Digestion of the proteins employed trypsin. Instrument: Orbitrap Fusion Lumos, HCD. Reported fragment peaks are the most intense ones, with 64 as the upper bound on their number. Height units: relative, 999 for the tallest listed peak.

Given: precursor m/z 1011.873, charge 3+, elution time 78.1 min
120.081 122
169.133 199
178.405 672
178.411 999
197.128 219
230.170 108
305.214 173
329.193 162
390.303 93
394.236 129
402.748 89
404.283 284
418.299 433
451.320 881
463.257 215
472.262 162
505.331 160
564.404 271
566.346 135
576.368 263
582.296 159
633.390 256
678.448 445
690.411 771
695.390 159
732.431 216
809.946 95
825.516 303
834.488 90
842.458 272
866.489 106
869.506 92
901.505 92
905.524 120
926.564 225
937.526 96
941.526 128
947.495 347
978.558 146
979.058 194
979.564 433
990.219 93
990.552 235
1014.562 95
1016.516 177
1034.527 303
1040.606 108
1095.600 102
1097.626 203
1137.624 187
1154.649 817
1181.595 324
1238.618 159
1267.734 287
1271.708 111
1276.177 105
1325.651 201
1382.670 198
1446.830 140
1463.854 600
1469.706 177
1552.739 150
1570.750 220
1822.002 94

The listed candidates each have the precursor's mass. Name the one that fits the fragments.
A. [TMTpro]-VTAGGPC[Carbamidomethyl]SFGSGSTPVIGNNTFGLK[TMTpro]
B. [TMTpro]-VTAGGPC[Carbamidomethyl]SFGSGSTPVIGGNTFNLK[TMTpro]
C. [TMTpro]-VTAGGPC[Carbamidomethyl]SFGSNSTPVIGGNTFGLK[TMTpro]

B = [TMTpro]-VTAGGPC[Carbamidomethyl]SFGSGSTPVIGGNTFNLK[TMTpro].

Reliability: 0.99
Identified fragments:
m/z 120.081: imm(F)
m/z 169.133: int PV-28
m/z 197.128: int PV
m/z 305.214: tag ion
m/z 404.283: b1
m/z 451.320: y1
m/z 505.331: b2
m/z 564.404: y2
m/z 576.368: b3
m/z 633.390: b4
m/z 678.448: y3
m/z 690.411: b5
m/z 732.431: y11^2
m/z 825.516: y4
m/z 926.564: y5
m/z 947.495: b7
m/z 1016.516: b8-18
m/z 1034.527: b8
m/z 1040.606: y6
m/z 1097.626: y7
m/z 1137.624: y8-17
m/z 1154.649: y8
m/z 1181.595: b9
m/z 1238.618: b10
m/z 1267.734: y9
m/z 1325.651: b11
m/z 1382.670: b12
m/z 1446.830: y11-17
m/z 1463.854: y11
m/z 1469.706: b13
m/z 1552.739: b14-18
m/z 1570.750: b14